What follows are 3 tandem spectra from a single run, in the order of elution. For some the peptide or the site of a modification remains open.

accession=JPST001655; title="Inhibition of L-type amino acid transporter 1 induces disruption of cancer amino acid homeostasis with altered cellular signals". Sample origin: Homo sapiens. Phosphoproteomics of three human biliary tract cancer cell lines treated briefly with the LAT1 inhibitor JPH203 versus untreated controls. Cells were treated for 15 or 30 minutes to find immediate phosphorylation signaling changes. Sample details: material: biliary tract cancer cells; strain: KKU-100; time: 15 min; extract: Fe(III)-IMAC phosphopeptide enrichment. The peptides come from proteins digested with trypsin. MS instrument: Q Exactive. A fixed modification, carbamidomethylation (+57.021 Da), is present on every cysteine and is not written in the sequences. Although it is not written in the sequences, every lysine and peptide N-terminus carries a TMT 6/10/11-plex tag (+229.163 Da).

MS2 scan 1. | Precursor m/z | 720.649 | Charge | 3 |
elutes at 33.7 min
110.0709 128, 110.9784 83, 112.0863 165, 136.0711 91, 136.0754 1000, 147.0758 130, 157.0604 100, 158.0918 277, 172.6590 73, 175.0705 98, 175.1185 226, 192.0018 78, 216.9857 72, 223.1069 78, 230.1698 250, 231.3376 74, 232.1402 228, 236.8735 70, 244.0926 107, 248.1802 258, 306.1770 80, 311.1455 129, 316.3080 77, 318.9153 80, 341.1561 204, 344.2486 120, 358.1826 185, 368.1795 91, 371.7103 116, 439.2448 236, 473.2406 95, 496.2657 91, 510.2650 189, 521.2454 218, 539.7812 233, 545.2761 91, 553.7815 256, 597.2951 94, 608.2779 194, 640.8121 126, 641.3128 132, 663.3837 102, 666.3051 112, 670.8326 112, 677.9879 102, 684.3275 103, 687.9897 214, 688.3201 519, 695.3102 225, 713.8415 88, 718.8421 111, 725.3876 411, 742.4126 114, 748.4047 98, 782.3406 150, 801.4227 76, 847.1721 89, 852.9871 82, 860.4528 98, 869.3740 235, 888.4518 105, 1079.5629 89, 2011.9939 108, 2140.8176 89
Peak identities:
175.12 → y1
232.14 → y2
742.41 → b5
371.71 → b5++
510.27 → b8++
553.78 → b9++
597.30 → b10++
640.81 → b11++
684.33 → b12++
158.09 → y1-NH3
358.18 → y4-H3PO4
521.25 → y5-H3PO4
608.28 → y6-H3PO4
695.31 → y7-H3PO4
782.34 → y8-H3PO4
869.37 → y9-H3PO4
306.18 → b3-NH3++
725.39 → b5-NH3
888.45 → b6-NH3
473.24 → b7-NH3++
718.84 → b13-H2O++
687.99 → parent-H3PO4+++
147.08 → internal SS-CO
157.06 → internal SS-H2O
175.07 → internal SS
112.09 → imm. R-NH3
136.08 → imm. Y
230.17 → whole tag
641.31 → b11++ M+1
688.32 → parent-H3PO4+++ M+1
Candidate peptides: {"RNQGGYGGSSSSSSYGS[Phospho]GR": "99%"}

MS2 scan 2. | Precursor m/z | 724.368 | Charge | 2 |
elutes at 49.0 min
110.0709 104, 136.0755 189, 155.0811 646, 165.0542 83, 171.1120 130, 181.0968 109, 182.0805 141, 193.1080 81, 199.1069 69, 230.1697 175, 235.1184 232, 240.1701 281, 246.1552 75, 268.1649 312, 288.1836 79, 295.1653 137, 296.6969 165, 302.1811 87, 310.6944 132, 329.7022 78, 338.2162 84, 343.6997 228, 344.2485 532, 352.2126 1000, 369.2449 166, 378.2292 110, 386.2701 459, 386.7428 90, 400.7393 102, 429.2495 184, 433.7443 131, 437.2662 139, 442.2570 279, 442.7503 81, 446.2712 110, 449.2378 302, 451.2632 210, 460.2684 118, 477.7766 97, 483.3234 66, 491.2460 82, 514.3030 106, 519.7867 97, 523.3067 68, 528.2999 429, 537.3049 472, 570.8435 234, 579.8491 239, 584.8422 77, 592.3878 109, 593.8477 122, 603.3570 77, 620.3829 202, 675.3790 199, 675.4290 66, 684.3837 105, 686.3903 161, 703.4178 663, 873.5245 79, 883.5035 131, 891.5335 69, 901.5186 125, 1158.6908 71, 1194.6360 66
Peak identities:
182.08 → y1
295.17 → y2
449.24 → y4
386.27 → b1
483.32 → b2
620.38 → b3
603.36 → b3-NH3
703.42 → b4-H3PO4
400.74 → b5-H3PO4++
901.52 → b6-H3PO4
451.26 → b6-H3PO4++
491.25 → b6-H2O++
528.30 → b8-H3PO4++
584.84 → b9-H3PO4++
592.39 → a3
675.38 → parent-H3PO4++
268.16 → internal PGI
110.07 → imm. H
136.08 → imm. Y
230.17 → whole tag
Candidate peptides: {"RPHT[Phospho]PTPGIY": "99%"}

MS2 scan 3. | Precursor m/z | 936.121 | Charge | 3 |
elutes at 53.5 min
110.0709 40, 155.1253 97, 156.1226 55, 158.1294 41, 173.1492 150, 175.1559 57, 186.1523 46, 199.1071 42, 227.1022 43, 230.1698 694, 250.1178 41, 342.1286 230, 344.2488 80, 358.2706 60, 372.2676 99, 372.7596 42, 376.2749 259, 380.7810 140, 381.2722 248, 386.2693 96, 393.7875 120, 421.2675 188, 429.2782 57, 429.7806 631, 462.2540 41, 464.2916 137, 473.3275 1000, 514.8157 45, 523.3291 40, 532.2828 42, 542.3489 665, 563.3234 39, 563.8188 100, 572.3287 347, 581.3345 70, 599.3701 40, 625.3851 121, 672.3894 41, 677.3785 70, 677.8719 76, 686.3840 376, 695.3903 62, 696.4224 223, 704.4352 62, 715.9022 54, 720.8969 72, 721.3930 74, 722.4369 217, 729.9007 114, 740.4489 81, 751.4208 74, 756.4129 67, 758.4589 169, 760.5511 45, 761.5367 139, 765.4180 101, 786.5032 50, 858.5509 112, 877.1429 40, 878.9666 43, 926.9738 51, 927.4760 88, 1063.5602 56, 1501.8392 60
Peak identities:
376.27 → y1
473.33 → y2
386.27 → b1
372.27 → b2++
858.55 → b3
429.78 → b3++
542.35 → y3-H2O
740.45 → y5-H3PO4
421.27 → b3-NH3++
464.29 → b4-H3PO4++
514.82 → b5-H3PO4++
572.33 → b6-H3PO4++
686.38 → b8-H3PO4++
729.90 → b9-H3PO4++
765.42 → b10-H3PO4++
199.11 → internal PE-CO
227.10 → internal PE
342.13 → internal PED
230.17 → whole tag
Candidate peptides: {"RKN[Deamidated]S[Phospho]TDLDSAPEDPT[Phospho]SPK": "35%", "other": "65%"}